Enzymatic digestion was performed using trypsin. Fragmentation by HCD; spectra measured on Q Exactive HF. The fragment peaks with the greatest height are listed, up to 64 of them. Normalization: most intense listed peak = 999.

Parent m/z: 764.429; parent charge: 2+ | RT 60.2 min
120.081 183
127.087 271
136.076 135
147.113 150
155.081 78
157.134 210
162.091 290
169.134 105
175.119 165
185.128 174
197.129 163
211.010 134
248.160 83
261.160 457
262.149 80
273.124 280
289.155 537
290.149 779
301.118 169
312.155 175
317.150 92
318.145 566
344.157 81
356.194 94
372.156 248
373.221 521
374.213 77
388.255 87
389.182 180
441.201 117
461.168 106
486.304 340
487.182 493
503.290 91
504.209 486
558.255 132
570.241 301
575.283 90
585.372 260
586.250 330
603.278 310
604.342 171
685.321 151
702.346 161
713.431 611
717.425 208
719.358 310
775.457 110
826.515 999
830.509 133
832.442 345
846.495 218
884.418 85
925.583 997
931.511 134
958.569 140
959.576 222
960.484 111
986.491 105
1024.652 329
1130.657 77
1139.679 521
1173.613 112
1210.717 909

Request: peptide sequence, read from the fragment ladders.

The 2+ precursor at m/z 764.429 corresponds to a neutral mass of 1526.843 Da.

y ladder as read from the C-terminus, with water plus a proton (19.018) as the base:
y1 175.119: +156.101 = R
y3 373.221: +198.102 = perhaps P + T (order unknown)
y4 486.304: +113.083 = L/I
y5 585.372: +99.068 = V
y6 713.431: +128.059 = Q
y7 826.515: +113.084 = L/I
y8 925.583: +99.068 = V
y9 1024.652: +99.069 = V
y10 1139.679: +115.027 = D
y11 1210.717: +71.038 = A
What remains between the final y ion and the whole peptide (MH+)? 317.13 = perhaps M + W (order unknown)

Reading from the N-terminal end, the b series starts at a proton (1.007):
b? 155.081: +154.074 = perhaps G + P (order unknown)
b? 318.145: +163.064 = Y
b? 389.182: +71.037 = A
b? 504.209: +115.027 = D
b? 603.278: +99.069 = V
b? 702.346: +99.068 = V

So far the sequence reads [154.074]YADVVLQVL[198.102]R, with masses in place of the unread parts. L = Leu or Ile.

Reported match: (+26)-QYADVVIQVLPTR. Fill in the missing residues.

(+26)-Q accounts for the 154.074 gap (calc. 154.074).
PT accounts for the 198.102 gap (calc. 198.100).
The whole peptide comes to 1526.846 Da, against 1526.843 measured.

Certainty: 0.85
Peak identities:
127.087: a1
136.076: imm. Y
155.081: b1
175.119: y1
290.149: a2
301.118: b2-NH3
318.145: b2
356.194: y3-NH3
372.156: b3-NH3
373.221: y3
389.182: b3
486.304: y4
487.182: b4-NH3
504.209: b4
575.283: a5
585.372: y5
586.250: b5-NH3
603.278: b5
685.321: b6-NH3
702.346: b6
713.431: y6
826.515: y7
925.583: y8
1024.652: y9
1139.679: y10
1210.717: y11